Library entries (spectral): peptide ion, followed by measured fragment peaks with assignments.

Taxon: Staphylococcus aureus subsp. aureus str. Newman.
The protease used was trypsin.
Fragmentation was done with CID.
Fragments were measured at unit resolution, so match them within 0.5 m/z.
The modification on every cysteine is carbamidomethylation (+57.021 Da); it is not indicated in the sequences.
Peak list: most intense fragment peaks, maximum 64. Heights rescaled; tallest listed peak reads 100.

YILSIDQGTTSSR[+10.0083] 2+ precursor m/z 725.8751
249.14 18 a2
277.15 18 b2
346.35 5
359.20 6 y3
361.43 4
390.31 10 b3
439.91 9
459.30 29 b4-H2O
460.32 13 y4
477.34 10 b4
481.50 6
490.37 5
544.45 4 y5-NH3
561.44 8 y5
562.45 4
572.45 17 b5-H2O
578.98 19 y11-H2O 2+
587.75 46 y11 2+
590.47 7 b5
611.60 8
612.50 8
617.61 5
618.42 34 y6
621.56 6
625.74 5
628.54 4
644.42 7 y12 2+
662.81 4
667.77 4
673.19 5
681.51 4
697.52 4
698.88 10
699.58 12
702.59 6
704.85 4
705.51 8 b6
706.72 4
707.72 29
708.56 19
711.52 5
714.03 4
716.71 26
746.48 23 y7
790.18 4
815.64 8 b7-H2O
825.67 5
833.57 5 b7
843.53 6 y8-H2O
857.62 5
860.47 13
861.52 100 y8
869.40 4
890.78 4
916.01 11
965.15 5
973.72 7 b9-H2O
974.63 31 y9
1043.72 4
1060.75 8
1061.65 67 y10
1074.66 4 b10-H2O
1122.01 4
1174.65 42 y11
ID confidence: 99%